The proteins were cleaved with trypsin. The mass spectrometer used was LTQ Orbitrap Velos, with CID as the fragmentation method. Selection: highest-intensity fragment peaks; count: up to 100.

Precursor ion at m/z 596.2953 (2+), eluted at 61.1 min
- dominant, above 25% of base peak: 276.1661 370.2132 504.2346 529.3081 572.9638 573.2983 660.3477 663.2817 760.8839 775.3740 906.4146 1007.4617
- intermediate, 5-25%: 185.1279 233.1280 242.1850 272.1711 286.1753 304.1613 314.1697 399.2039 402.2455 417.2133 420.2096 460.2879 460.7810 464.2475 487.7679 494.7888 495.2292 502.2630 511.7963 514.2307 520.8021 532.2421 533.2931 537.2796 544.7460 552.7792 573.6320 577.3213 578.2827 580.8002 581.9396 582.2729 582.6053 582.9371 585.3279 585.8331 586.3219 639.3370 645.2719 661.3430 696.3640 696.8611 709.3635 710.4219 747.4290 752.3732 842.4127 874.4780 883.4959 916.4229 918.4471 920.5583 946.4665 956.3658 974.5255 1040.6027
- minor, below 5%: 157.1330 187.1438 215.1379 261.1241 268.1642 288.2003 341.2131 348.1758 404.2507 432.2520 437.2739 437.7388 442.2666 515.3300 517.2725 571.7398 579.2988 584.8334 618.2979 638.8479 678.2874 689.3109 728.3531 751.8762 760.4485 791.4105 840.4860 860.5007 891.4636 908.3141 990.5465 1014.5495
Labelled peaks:
276.1661,y2 +TR
432.2520,y4 +GV
529.3081,y5 +P
660.3477,y6 +M
775.3740,y7 +D
906.4146,y8 +M
1007.4617,y9 +T
504.2346,y9^2
185.1279,b2 +AI
286.1753,b3 +T
417.2133,b4 +M
532.2421,b5 +D
663.2817,b6 +M
916.4229,b9 +PGV
495.2292,y9-H2O^2
268.1642,b3-H2O
399.2039,b4-H2O
514.2307,b5-H2O
645.2719,b6-H2O
157.1330,a2
187.1438,int IT-CO
215.1379,int IT
ID: AITMDMPGVTR
Est. probability: 0.99
Chemical formula: C49H86N14O16S2; Calculated mass: 1190.5788 Da; Order taken from the database: A1-I2, G8-V9, T10-R11